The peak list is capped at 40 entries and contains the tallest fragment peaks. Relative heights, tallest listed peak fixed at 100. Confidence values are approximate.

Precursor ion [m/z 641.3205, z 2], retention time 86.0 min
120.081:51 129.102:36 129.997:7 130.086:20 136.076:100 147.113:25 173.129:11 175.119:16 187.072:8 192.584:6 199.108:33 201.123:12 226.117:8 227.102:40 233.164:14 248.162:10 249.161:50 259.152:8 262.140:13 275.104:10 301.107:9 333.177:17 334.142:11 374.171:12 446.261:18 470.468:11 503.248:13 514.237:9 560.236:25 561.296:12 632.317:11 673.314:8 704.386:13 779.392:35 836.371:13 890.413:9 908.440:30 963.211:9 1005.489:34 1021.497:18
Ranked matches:
  LYPEFADIADK, secure
PTMs: none; Monoisotopic mass: 1280.6289 Da; Intensity explained: 76%; Cleavages seen: 9 of 10; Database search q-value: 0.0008; Precursor neutral mass: 1280.626 Da; Order not fixed by the main ion series: L1-Y2
Peak labels:
120.081: immonium F
129.102: y1-H2O
130.086: y1-NH3
136.076: immonium Y
147.113: y1
187.072: int(AD)
199.108: int(PE-CO)
227.102: int(PE)
249.161: a2
262.140: y2
333.177: y3
334.142: int(FAD)
374.171: int(PEF)
446.261: y4
503.248: b4
560.236: int(PEFAD)
561.296: y5
632.317: y6
673.314: int(PEFADI)
779.392: y7
908.440: y8
1005.489: y9

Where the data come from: Recorded for this sample: organism: Clostridium kluyveri-dominated enrichment culture; material: cell pellet; medium: mineral medium. Enzymatic digestion was performed using trypsin. Instrument: Q Exactive, HCD.